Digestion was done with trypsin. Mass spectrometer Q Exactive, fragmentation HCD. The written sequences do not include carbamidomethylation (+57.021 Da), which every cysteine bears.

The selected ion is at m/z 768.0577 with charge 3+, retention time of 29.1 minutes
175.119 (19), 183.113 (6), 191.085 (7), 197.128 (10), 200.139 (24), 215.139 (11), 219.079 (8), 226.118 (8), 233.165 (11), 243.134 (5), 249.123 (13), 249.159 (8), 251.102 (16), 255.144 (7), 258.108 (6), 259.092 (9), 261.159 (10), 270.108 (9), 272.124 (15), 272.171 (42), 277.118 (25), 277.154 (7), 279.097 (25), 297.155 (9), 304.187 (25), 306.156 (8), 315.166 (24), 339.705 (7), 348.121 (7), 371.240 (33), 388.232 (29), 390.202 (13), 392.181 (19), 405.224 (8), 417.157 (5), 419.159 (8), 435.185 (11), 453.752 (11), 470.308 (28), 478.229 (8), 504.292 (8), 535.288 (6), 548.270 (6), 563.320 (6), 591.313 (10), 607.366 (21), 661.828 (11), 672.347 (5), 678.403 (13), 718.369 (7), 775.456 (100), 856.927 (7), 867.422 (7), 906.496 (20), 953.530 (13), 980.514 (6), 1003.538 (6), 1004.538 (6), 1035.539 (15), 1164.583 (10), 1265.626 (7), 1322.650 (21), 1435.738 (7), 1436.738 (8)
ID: AKDYLFEIGTEEMPAHVVPR (confidence 99%)
Molecular formula: C104H160N26O31S
Mass error: +2.1 ppm
Share of listed intensity explained: 85%
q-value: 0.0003
Stretches of unproven order: A1-K2, F6-E7
Marked peaks:
- y1, 175.119
- b2-NH3, 183.113
- int VP, 197.128
- b2, 200.139
- int EI-CO, 215.139
- int LF-CO, 233.165
- int EI, 243.134
- int FE-CO, 249.123
- int YL-CO, 249.159
- int DY-CO, 251.102
- y2-NH3, 255.144
- int EE, 259.092
- int LF, 261.159
- y2, 272.171
- int FE, 277.118
- int YL, 277.154
- int DY, 279.097
- b3-H2O, 297.155
- y5++, 304.187
- int PAH, 306.156
- b3, 315.166
- y6++, 339.705
- y3, 371.240
- y7++, 388.232
- int LFE, 390.202
- int DYL, 392.181
- int PAHV, 405.224
- y8++, 453.752
- y4, 470.308
- b4, 478.229
- int PAHVV, 504.292
- a5, 563.320
- b5, 591.313
- y5, 607.366
- y12++, 661.828
- y6, 678.403
- y13++, 718.369
- y7, 775.456
- b7, 867.422
- y8, 906.496
- b8, 980.514
- y9, 1035.539
- y10, 1164.583
- y11, 1265.626
- y12, 1322.650
- y13, 1435.738
- y13 isotope, 1436.738